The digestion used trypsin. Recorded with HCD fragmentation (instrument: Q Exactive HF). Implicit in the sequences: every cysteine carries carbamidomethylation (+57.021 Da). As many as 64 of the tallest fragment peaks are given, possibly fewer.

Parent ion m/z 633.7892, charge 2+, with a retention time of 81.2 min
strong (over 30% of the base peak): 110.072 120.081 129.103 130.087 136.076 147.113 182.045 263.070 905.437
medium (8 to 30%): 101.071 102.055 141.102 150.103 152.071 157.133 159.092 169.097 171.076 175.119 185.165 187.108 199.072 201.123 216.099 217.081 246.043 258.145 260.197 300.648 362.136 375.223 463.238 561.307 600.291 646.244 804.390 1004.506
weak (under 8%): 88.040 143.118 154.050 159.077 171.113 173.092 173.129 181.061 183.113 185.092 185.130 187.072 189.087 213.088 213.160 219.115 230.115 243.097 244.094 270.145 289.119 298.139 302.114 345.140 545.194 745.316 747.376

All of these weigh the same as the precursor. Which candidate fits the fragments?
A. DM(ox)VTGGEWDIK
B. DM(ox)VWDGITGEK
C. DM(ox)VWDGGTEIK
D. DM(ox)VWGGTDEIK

Final answer: A, DM(ox)VTGGEWDIK. Matched b and y ions per candidate: 9 for A, 5 for B, 6 for C and 6 for D.

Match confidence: 0.99
Explained peaks:
| m/z | ion |
|---|---|
| 88.040 | a1 |
| 102.055 | imm(E) |
| 129.103 | y1-H2O |
| 130.087 | y1-NH3 |
| 147.113 | y1 |
| 159.092 | imm(W) |
| 199.072 | b2-CH4SO |
| 216.099 | internal-TGG |
| 244.094 | internal-GGE |
| 258.145 | internal-VTG |
| 260.197 | y2 |
| 263.070 | b2 |
| 298.139 | b3-CH4SO |
| 345.140 | internal-TGGE |
| 362.136 | b3 |
| 375.223 | y3 |
| 561.307 | y4 |
| 804.390 | y7 |
| 905.437 | y8 |
| 1004.506 | y9 |